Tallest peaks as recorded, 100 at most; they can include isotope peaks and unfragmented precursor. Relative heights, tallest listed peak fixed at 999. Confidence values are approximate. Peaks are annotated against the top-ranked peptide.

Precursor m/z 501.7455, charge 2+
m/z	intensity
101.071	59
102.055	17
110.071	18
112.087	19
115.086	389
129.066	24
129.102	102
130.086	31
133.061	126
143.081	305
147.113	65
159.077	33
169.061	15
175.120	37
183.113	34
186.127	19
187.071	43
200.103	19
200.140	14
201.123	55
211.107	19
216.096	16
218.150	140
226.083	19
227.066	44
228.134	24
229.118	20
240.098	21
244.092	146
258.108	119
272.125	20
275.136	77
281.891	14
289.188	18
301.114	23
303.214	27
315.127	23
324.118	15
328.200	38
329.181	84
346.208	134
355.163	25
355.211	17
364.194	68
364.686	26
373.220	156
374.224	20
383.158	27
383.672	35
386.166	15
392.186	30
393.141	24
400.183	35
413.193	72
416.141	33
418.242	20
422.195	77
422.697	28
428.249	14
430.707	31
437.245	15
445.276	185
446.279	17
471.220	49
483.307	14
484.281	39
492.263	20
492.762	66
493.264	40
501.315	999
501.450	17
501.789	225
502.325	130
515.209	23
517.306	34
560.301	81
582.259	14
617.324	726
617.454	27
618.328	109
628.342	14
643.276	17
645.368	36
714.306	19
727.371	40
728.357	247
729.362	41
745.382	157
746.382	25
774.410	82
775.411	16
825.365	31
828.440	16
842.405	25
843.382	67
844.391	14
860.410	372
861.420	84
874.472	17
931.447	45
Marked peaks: 101.07 -> Q immonium, 115.09 -> a_2, 129.10 -> y_1-H2O, 130.09 -> y_1-NH3, 143.08 -> b_2, 147.11 -> y_1, 159.08 -> int(AD-CO), 187.07 -> int(AD), 200.10 -> int(QA), 200.14 -> y_2-H2O, 201.12 -> y_2-NH3, 216.10 -> int(DQ-CO), 218.15 -> y_2, 228.13 -> int(VQ), 240.10 -> b_3-H2O, 244.09 -> int(DQ), 258.11 -> b_3, 272.13 -> int(GDV), 301.11 -> int(DQG), 328.20 -> y_3-H2O, 329.18 -> y_3-NH3, 346.21 -> y_3, 364.19 -> y_7-H2O 2+, 386.17 -> b_4, 400.18 -> int(QGDV), 416.14 -> int(DQGD), 422.20 -> y_8-NH3 2+, 422.70 -> y_8-NH3 2+ 13C, 428.25 -> y_4-NH3, 430.71 -> y_8 2+, 445.28 -> y_4, 446.28 -> y_4 13C, 560.30 -> y_5, 617.32 -> y_6, 618.33 -> y_6 13C, 727.37 -> y_7-H2O, 728.36 -> y_7-NH3, 729.36 -> y_7-NH3 13C, 745.38 -> y_7, 746.38 -> y_7 13C, 842.41 -> y_8-H2O, 843.38 -> y_8-NH3, 844.39 -> y_8-NH3 13C, 860.41 -> y_8, 861.42 -> y_8 13C, 931.45 -> y_9
Top hit: AADQGDVQAK [confident]
Mods: none
Elemental formula: C40H67N13O17
Calculated monoisotopic mass: 1001.4778 Da
Explained intensity: 60%
From protein: Sel1 domain protein repeat-containing protein (Amuc_1976, B2UNS3)
Location: 346-355
Precursor neutral mass: 1001.476 Da
Order not fixed by the main ion series: none

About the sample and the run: Sample: Akkermansia muciniphila ATCC BAA-835. Recorded for this sample: strain: MucT (ATCC BAA-835); material: cells; medium: basal medium; treatment: vehicle control; time: 21 h. Enzyme: trypsin. Note that the data were acquired on Orbitrap Exploris 480 with HCD fragmentation.